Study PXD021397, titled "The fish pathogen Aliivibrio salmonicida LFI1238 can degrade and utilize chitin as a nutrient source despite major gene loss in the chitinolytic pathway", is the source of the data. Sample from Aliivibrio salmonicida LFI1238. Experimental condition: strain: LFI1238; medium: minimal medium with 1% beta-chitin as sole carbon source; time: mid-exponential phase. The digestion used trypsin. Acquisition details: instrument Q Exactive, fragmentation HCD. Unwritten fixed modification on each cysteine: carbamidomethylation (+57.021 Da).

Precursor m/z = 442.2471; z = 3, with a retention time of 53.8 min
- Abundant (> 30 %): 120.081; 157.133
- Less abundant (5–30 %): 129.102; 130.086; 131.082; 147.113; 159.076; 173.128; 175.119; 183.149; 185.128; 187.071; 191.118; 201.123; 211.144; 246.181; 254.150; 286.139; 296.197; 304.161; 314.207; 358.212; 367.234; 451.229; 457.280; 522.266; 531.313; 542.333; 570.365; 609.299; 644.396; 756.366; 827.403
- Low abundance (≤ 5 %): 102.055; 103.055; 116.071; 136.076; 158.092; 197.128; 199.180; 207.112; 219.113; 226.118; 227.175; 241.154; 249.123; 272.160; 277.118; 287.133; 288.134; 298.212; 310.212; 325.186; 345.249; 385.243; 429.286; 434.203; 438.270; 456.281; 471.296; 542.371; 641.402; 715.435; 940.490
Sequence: ALSLLAFSAFER [confident, 99%]
Modifications: none
Formula: C62H97N15O17
Monoisotopic mass: 1323.7187 Da
Intensity explained: 68%
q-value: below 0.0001
Organism: Aliivibrio salmonicida
Interpreted peaks: imm(F) at 120.081; a2 at 157.133; y5 at 609.299; y1 at 175.119; int. LS-CO at 173.128; y3 at 451.229; int. LS at 201.123; b2 at 185.128; y4 at 522.266; b4-H2O at 367.234; y6 at 756.366; y7 at 827.403; int. SA-CO at 131.082; b3-H2O at 254.150; int. LSL at 314.207; int. AF-CO at 191.118; y2 at 304.161; int. SA at 159.076; int. LSL-H2O at 296.197; b3 at 272.160; imm(E) at 102.055; b4 at 385.243; y1-NH3 at 158.092; y3-NH3 at 434.203; int. LL-CO at 199.180; y8 at 940.490; int. AF at 219.113; y2-NH3 at 287.133; int. LL at 227.175; y3(2+) at 226.118; int. FE at 277.118; int. LLA at 298.212; int. FE-CO at 249.123